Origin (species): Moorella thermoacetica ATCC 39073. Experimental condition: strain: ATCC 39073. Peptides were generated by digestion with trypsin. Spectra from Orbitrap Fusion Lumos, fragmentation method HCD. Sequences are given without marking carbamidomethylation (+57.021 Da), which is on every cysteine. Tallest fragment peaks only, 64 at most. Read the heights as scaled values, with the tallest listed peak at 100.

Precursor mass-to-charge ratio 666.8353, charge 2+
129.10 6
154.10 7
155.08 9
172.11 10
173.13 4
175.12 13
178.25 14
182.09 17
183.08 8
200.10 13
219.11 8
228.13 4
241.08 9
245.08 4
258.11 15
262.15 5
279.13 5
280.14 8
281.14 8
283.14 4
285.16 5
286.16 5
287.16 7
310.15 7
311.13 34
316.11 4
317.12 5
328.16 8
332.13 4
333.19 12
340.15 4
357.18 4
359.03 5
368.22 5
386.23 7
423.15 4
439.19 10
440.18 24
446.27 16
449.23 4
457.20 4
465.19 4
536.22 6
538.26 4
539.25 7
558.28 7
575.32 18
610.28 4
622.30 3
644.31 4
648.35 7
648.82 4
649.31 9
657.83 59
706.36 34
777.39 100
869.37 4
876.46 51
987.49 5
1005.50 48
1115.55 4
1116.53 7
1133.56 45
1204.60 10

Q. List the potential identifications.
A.
1. QAQEVAMEIASR | 99%

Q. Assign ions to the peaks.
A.
  172.11 a2+
  175.12 y1+
  182.09 b2-H2O+
  183.08 b2-NH3+
  200.10 b2+
  258.11 QE internal
  262.15 y2+
  310.15 b3-H2O+
  311.13 b3-NH3+
  328.16 b3+
  332.13 AME internal
  333.19 y3+
  357.18 QEV internal
  439.19 b4-H2O+
  440.18 b4-NH3+
  446.27 y4+
  457.20 b4+
  538.26 b5-H2O+
  539.25 b5-NH3+
  558.28 y5-NH3+
  575.32 y5+
  610.28 b6-NH3+
  657.83 parent-H2O++
  706.36 y6+
  777.39 y7+
  876.46 y8+
  987.49 y9-H2O+
  1005.50 y9+
  1115.55 y10-H2O+
  1116.53 y10-NH3+
  1133.56 y10+
  1204.60 y11+